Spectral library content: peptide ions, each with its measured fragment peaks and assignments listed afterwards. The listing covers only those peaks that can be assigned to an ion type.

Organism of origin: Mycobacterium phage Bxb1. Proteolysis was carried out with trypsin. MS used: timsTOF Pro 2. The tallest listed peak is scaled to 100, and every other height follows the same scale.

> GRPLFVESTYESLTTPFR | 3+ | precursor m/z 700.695
419.237;31 [y3] 434.733;6 [b8-H2O 2+] 485.260;15 [b9-H2O 2+] 520.283;31 [y4] 548.774;11 [y9-NH3 2+] 566.791;23 [b10-H2O 2+] 571.334;16 [b5] 621.332;100 [y5] 640.320;8 [b11 2+] 670.398;23 [b6]
674.830;24 [b12-H2O 2+] 683.833;14 [b12 2+] 731.365;9 [b13-H2O 2+] 734.417;40 [y6] 740.380;9 [b13 2+] 781.897;7 [b14-H2O 2+] 799.443;15 [b7] 821.447;62 [y7] 832.412;6 [b15-H2O 2+] 886.474;9 [b8]
950.492;34 [y8] 969.505;11 [b9-H2O] 987.518;18 [b9] 1113.557;8 [y9]
Match probability: 99%

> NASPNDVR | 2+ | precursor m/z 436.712
255.106;2 [b3-H2O] 274.184;14 [y2] 300.657;6 [y5 2+] 344.177;4 [y6 2+] 389.209;9 [y3] 426.193;5 [internal PNDV] 486.226;3 [y4-NH3] 503.255;8 [y4] 583.275;5 [y5-NH3] 600.306;100 [y5]
669.330;3 [y6-H2O] 687.338;95 [y6] 741.341;3 [y7-NH3] 758.378;14 [y7]
Match probability: 99%